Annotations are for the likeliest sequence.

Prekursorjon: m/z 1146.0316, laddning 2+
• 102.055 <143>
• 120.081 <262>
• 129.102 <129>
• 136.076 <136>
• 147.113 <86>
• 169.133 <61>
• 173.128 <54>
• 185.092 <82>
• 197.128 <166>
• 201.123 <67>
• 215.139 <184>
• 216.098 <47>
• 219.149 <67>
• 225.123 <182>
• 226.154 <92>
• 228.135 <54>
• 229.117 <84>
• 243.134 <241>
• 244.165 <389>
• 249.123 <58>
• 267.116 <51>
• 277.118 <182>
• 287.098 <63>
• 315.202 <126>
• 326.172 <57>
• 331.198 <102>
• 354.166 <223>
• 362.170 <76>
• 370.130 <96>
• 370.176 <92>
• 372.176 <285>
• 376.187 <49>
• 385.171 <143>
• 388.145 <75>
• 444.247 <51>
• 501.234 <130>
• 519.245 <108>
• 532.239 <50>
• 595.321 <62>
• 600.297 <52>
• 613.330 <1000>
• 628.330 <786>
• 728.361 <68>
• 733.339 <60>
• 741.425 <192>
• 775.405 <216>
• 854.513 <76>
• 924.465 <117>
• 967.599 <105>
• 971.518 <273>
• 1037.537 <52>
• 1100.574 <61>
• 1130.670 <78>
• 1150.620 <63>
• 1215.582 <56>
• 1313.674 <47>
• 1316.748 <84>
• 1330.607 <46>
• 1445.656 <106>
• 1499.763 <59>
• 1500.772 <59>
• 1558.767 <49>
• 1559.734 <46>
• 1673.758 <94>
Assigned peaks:
y1 147.113
y2 244.165
y3 315.202
y4 444.247
y6 628.330
y7 775.405
y9 971.518
y10 1100.574
y11 1215.582
y12 1330.607
y13 1445.656
y15 1673.758
b2 243.134
b3 372.176
b4 519.245
b6 733.339
y1-H2O 129.102
y2-H2O 226.154
b2-H2O 225.123
b3-H2O 354.166
b4-H2O 501.234
b5-H2O 600.297
a1 102.055
a2 215.139
int PV-CO 169.133
int PS 185.092
int PV 197.128
int DL-CO 201.123
int DL 229.117
int EF-CO 249.123
int EF 277.118
int EPV 326.172
int FVD 362.170
int EFV 376.187
int PSEA 385.171
Imm-F 120.081
Likeliest peptide: ELEFVDLDDDEPVFPSEAPK
Confidence: firm, 99%
Could also be: none close
Modified residues: none
Chemical formula: C103H151N21O38
Precursor error: -1.9 ppm
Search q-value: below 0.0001
Organism: Drosophila melanogaster
Order not shown by the fragments: E1-L2, P12-V13, P15-S16

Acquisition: Origin (species): Drosophila melanogaster. The peptides come from proteins digested with trypsin. Acquisition: HCD on Q Exactive.